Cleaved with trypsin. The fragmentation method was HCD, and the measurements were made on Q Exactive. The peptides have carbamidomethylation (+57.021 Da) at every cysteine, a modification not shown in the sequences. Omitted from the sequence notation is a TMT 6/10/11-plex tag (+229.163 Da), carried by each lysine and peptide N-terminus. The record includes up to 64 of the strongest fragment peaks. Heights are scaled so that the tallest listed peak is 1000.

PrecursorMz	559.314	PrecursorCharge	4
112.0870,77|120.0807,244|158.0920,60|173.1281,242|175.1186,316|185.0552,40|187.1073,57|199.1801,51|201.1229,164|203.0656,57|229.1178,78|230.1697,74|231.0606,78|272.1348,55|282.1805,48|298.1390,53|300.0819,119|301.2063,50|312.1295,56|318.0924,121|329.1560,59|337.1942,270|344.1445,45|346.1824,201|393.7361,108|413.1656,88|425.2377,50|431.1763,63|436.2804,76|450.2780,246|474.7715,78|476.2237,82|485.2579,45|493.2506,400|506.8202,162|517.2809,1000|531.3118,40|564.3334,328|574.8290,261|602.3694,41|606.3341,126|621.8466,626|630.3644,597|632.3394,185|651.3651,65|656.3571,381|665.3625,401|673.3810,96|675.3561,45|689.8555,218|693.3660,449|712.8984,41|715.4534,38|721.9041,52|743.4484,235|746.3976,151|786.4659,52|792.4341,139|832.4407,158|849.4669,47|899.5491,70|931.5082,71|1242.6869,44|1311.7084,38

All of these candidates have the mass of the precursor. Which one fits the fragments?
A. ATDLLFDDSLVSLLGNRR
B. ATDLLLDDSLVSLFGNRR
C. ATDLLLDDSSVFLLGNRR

B fits best. Number of matched b and y ions: 6 for A, 13 for B and 10 for C.

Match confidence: confident, 99%
Fragment annotation:
b3	517.2809
b4	630.3644
y1	175.1186
y10^2	574.8290
F immonium	120.0807
b5	743.4484
y12^2	689.8555
y11^2	632.3394
y7-NH3	832.4407
y13^2	746.3976
int. DDS	318.0924
int. DDS-H2O	300.0819
y8^2	474.7715
R-NH3 immonium	112.0870
whole tag	230.1697
y8-NH3	931.5082
int. LDDS	431.1763
y1-NH3	158.0920
y7^2	425.2377
b1	301.2063
y7	849.4669
int. LDD	344.1445
y4-NH3	485.2579
a4	602.3694
y9^2	531.3118
a5	715.4534